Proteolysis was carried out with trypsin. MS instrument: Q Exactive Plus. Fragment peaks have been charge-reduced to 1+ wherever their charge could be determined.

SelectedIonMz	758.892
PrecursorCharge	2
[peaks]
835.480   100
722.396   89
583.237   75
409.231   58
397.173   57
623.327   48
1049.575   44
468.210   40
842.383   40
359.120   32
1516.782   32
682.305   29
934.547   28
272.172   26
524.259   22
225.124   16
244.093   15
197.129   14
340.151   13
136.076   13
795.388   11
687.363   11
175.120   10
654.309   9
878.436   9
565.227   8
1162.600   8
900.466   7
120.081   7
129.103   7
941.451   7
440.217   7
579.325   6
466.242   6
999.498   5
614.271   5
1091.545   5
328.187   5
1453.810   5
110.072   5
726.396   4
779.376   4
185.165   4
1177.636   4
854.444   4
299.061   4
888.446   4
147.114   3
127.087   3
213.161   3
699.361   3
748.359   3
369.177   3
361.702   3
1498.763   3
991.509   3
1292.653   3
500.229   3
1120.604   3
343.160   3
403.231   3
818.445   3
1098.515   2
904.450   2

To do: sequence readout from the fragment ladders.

The precursor at m/z 758.892, charge 2+, has a neutral mass of 1515.769 Da.

y series (read from the C-terminus; start 19.018, water plus a proton):
y1 175.120: +156.102 = R
y2 272.172: +97.052 = P
y3 409.231: +137.059 = H
y4 524.259: +115.028 = D
y5 623.327: +99.068 = V
y6 722.396: +99.069 = V
y7 835.480: +113.084 = L/I
y8 934.547: +99.067 = V
y9 1049.575: +115.028 = D
y10 1120.604: +71.029 = A
y11 1177.636: +57.032 = G
y12 1292.653: +115.017 = D
Remainder from the last y ion to MH+: 224.12 = a stretch of undetermined residues

Starting from a proton (1.007), the b series reads from the N-terminus:
b? 225.124: +224.117 = a stretch of undetermined residues
b? 340.151: +115.027 = D
b? 397.173: +57.022 = G
b? 468.210: +71.037 = A
b? 583.237: +115.027 = D
b? 682.305: +99.068 = V
b? 795.388: +113.083 = L/I

These steps get as far as [224.117 Da]DGADVLVVDHPR, leaving the gaps open. L = Leu or Ile.

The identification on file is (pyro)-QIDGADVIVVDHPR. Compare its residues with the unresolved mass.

(pyro)-QI weighs 224.116, for the gap of 224.117.
The peptide's calculated mass is 1515.768 Da.

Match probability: 0.99
Labelled peaks: 110.072 imm. H, 175.120 y1, 185.165 int VI-28, 197.129 a2, 213.161 int VI, 225.124 b2, 244.093 int DGA, 272.172 y2, 328.187 int DVI, 340.151 b3, 343.160 int GADV, 359.120 int DGAD, 369.177 a4, 397.173 b4, 409.231 y3, 440.217 a5, 468.210 b5, 524.259 y4, 565.227 b6-18, 583.237 b6, 623.327 y5, 654.309 a7, 682.305 b7, 722.396 y6, 795.388 b8, 835.480 y7, 934.547 y8, 1049.575 y9, 1120.604 y10, 1177.636 y11, 1292.653 y12, 1516.782 precursor